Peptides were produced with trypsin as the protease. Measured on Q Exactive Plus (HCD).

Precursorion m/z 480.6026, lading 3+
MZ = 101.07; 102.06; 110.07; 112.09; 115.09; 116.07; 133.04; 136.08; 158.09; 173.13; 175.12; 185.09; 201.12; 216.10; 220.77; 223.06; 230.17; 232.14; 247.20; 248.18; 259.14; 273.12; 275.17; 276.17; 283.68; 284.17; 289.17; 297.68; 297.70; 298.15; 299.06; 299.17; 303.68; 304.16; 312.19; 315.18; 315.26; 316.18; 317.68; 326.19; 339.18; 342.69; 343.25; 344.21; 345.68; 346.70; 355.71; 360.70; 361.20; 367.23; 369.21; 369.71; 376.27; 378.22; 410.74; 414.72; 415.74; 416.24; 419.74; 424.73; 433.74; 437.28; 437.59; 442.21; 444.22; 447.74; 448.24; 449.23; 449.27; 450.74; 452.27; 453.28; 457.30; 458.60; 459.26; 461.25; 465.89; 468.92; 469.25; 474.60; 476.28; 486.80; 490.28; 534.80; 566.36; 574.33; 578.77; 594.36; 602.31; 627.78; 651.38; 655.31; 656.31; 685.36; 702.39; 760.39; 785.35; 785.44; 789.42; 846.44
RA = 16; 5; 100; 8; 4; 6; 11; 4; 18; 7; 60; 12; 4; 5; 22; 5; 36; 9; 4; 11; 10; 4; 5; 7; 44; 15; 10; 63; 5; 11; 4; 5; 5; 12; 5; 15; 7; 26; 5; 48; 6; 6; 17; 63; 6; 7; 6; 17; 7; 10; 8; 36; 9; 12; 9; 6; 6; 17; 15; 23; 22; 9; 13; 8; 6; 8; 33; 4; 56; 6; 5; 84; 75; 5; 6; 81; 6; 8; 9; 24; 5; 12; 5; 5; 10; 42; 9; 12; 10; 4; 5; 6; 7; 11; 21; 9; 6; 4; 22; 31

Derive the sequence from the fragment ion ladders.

The precursor m/z of 480.6026 at charge 3+ translates to a neutral mass of 1438.786 Da.

y series, reading in from the C-terminus, initial value water plus a proton (19.018):
y1 175.12: +156.10 = R
y2 276.17: +101.05 = T
y4 461.25: +185.08 = maybe A + N, or G + Q; order not shown
y5 574.33: +113.08 = L/I
y6 702.39: +128.06 = Q
y7 789.42: +87.03 = S
y8 846.44: +57.02 = G
From the last y ion to the whole peptide (MH+): 593.35 = residues not identified by this step

b ions in order from the N-terminus, measured from a proton (1.007):
b1 343.25: +342.24 = L/I with the terminal +229.16
b2 457.30: +114.05 = N
b3 594.36: +137.06 = H
b4 651.38: +57.02 = G

What the steps support is [+229.1629]-LNHGSQL[185.08 Da]TR; they leave the rest open. Mass does not tell L from I, so L stands for either.

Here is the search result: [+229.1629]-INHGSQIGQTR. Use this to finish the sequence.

185.08 = GQ (calculated 185.080)
The whole peptide comes to 1438.784 Da, against 1438.786 measured.

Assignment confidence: 0.99
Identified fragments:
immonium H 110.07
y4 461.25
b2 457.30
b3++ 297.68
y1 175.12
b4++ 326.19
y5 574.33
b5++ 369.71
intact tag 230.17
y8 846.44
precursor-H2O+++ 474.60
b6-H2O++ 424.73
b6++ 433.74
y7 789.42
y6 702.39
y1-NH3 158.09
b5-H2O++ 360.70
b1 343.25
immonium Q 101.07
b3 594.36
y6-NH3 685.36
b3-NH3++ 289.17
a3 566.36
y2-NH3 259.14
immonium R-NH3 112.09
a1 315.26
y2 276.17
y6-H2O++ 342.69
y8-H2O++ 414.72
y4-NH3 444.22
b7++ 490.28
b4-NH3++ 317.68
b4 651.38
QIG internal 299.17
SQ internal 216.10
GSQ internal 273.12